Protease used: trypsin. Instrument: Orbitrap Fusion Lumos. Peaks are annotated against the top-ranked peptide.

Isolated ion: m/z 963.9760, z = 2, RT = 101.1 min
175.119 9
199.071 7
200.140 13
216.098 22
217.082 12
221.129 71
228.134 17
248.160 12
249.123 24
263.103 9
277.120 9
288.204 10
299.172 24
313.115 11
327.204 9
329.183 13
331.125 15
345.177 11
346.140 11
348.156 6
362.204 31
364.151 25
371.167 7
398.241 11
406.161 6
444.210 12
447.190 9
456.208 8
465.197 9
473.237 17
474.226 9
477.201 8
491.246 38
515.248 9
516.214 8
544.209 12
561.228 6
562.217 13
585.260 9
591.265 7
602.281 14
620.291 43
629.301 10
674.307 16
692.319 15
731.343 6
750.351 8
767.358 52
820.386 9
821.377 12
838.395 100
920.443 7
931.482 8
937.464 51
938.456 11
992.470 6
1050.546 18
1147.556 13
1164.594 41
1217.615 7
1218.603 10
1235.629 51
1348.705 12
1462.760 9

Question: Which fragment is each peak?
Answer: 248.160 = y2 +TK; 362.204 = y3 +N; 491.246 = y4 +E; 620.291 = y5 +E; 767.358 = y6 +F; 838.395 = y7 +A; 937.464 = y8 +V; 1050.546 = y9 +L; 1164.594 = y10 +N; 1235.629 = y11 +A; 1348.705 = y12 +L; 1462.760 = y13 +N; 249.123 = b2 +TF; 364.151 = b3 +D; 465.197 = b4 +T; 692.319 = b6 +NL; 345.177 = y3-NH3; 473.237 = y4-H2O; 602.281 = y5-H2O; 820.386 = y7-H2O; 920.443 = y8-NH3; 1147.556 = y10-NH3; 1217.615 = y11-H2O; 1218.603 = y11-NH3; 346.140 = b3-H2O; 447.190 = b4-H2O; 561.228 = b5-H2O; 562.217 = b5-NH3; 221.129 = a2; 199.071 = int DT-H2O; 200.140 = int NL-CO; 216.098 = int TN; 217.082 = int DT; 228.134 = int NL; 263.103 = int FD; 277.120 = int FE; 299.172 = int NLA; 313.115 = int DTN-H2O; 327.204 = int NLV; 329.183 = int TNL; 331.125 = int DTN; 348.156 = int AFE; 398.241 = int ANLV; 406.161 = int FEE; 444.210 = int DTNL; 477.201 = int AFEE

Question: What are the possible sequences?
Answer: TFDTNLANLVAFEENTK [near certain]

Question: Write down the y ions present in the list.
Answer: y2, y3, y4, y5, y6, y7, y8, y9, y10, y11, y12 and y13.

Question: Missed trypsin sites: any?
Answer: Count: 0.

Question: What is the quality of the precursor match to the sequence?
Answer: The theoretical value, m/z 963.9758, yields a relative error of +0.2 ppm.

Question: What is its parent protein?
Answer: Uncharacterized protein (g.34408, A0A1B6EMC8, Cuerna arida), residues 200 to 216; it is shared, with other genes numbering 1.